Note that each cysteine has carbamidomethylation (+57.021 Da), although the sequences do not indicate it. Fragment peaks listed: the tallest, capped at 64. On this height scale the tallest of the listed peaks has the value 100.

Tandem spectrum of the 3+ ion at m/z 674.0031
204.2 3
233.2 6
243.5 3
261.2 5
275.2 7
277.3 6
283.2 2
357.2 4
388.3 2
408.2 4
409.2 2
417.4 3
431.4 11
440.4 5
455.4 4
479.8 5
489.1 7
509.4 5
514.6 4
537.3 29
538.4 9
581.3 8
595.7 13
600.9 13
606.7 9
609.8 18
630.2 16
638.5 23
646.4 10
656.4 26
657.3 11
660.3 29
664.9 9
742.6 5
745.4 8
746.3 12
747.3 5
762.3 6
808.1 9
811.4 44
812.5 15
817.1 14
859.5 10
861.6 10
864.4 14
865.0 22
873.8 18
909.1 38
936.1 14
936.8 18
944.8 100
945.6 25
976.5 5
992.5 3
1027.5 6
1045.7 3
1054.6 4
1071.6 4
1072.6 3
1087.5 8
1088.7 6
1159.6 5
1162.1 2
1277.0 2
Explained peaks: no ion series assigned
Leading candidate: unidentified

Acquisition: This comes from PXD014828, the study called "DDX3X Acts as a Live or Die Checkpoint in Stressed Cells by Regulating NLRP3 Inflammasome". Sample origin: Mus musculus. Recorded for this sample: material: bone marrow-derived macrophages; extract: antibody immunoprecipitate, in-gel trypsin/LysC digest. The proteins had been digested by trypsin. Instrument: Q Exactive. Low-resolution MS/MS; allow 0.5 m/z on fragment masses.